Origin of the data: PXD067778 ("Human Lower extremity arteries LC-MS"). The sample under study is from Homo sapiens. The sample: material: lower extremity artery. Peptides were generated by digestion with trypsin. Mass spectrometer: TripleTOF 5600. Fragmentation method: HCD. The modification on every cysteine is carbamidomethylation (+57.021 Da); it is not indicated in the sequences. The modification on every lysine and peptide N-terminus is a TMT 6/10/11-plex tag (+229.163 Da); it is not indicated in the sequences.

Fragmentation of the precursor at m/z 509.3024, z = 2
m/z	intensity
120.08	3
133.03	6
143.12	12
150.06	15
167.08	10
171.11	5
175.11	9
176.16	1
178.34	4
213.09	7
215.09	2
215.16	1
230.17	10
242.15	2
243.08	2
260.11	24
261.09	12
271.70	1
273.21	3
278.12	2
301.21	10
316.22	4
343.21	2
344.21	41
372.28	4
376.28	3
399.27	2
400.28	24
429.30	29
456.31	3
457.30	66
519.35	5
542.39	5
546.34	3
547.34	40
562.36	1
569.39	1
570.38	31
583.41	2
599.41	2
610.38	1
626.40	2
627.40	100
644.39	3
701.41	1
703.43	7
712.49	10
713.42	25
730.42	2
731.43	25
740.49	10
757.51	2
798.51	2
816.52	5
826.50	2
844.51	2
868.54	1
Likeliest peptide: NIIGLQM 0.99
Modified residues: only the fixed ones | Theoretical neutral mass: 1016.5891 Da | Precursor mass error: +1.1 ppm | Intensity explained: 63% | Bonds covered: 6 of 6 | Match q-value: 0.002 | Protein match: Calponin-1 (CNN1, P51911) | Residues: 162-168 | Organism: Homo sapiens | Neutral mass: 1016.590 Da | Peptide ends: one end was not made by the enzyme | Order not fixed by the main ion series: none
Marked peaks:
* 143.12 = int. IG-CO
* 150.06 = y1+
* 171.11 = int. IG
* 230.17 = cleaved tag
* 242.15 = int. LQ
* 260.11 = y2-H2O+
* 261.09 = y2-NH3+
* 278.12 = y2+
* 316.22 = a1+
* 344.21 = b1+
* 429.30 = a2+
* 457.30 = b2+
* 542.39 = a3+
* 570.38 = b3+
* 599.41 = a4+
* 610.38 = b4-NH3+
* 627.40 = b4+
* 712.49 = a5+
* 740.49 = b5+
* 868.54 = b6+